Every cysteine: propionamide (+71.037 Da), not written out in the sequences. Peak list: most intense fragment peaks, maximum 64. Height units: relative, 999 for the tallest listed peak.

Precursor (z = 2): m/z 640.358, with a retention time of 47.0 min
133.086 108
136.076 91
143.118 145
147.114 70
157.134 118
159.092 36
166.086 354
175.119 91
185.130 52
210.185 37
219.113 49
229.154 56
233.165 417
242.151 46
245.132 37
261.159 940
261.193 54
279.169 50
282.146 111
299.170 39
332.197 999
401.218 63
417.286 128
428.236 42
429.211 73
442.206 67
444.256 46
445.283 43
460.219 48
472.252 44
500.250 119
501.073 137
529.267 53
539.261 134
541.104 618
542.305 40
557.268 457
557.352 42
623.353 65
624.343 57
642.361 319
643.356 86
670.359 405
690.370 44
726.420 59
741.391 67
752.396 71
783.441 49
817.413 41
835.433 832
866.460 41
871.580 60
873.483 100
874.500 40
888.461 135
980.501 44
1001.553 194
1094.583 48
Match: IFAIPPSFAGIF
Estimated confidence: 99%
Could also be: none close
Modified residues: none; Calculated monoisotopic mass: 1278.7012 Da; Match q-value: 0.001; Neutral mass: 1278.701 Da
Peak annotations: b3 (332.197), b2 (261.159), y8 (835.433), internal PPSFAG (557.268), a2 (233.165), y1 (166.086), b10 (1001.553), a4 (417.286), internal PPSFA (500.250), internal AI-CO (157.134), internal PPS (282.146), b8 (873.483), internal PPSF (429.211), b7 (726.420), internal AI (185.130), y2 (279.169), internal FA (219.113), internal PSFAG (460.219), internal AGI (242.151), b4 (445.283), y8-H2O (817.413)

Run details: The peptides come from proteins digested with trypsin. Fragmentation by HCD; spectra measured on Orbitrap Exploris 240.